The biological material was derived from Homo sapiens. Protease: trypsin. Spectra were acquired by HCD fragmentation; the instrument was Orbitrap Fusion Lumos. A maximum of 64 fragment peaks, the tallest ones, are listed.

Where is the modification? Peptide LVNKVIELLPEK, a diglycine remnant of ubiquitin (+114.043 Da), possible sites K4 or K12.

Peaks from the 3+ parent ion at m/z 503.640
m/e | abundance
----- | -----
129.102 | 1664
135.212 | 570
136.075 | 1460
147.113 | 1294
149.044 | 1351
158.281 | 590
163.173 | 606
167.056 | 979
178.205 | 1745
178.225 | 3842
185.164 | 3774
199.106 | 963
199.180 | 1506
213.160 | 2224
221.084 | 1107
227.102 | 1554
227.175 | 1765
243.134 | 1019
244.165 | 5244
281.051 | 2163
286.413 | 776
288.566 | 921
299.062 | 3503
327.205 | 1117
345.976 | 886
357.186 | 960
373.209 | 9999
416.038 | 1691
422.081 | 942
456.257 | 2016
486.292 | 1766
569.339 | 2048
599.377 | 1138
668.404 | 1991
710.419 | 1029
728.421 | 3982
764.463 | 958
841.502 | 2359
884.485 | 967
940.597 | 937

K4 carries the modification: LVNK[+114.0429]VIELLPEK. On the basis of y3 at 373.209, y6 at 728.421 and y7 at 841.502, the site that fits is K4, not K12.

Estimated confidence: 0.99
Peak identities: 129.10 y1-H2O | 147.11 y1 | 185.16 a2 | 199.11 int. PE-CO | 199.18 int. LL-CO | 213.16 b2 | 227.10 int. PE | 227.18 int. LL | 243.13 int. IE | 327.21 b3 | 357.19 int. NK[+114.0429] | 373.21 y3 | 456.26 int. VNK[+114.0429] | 486.29 y4 | 569.34 b4 | 599.38 y5 | 668.40 b5 | 728.42 y6 | 764.46 b6-NH3 | 841.50 y7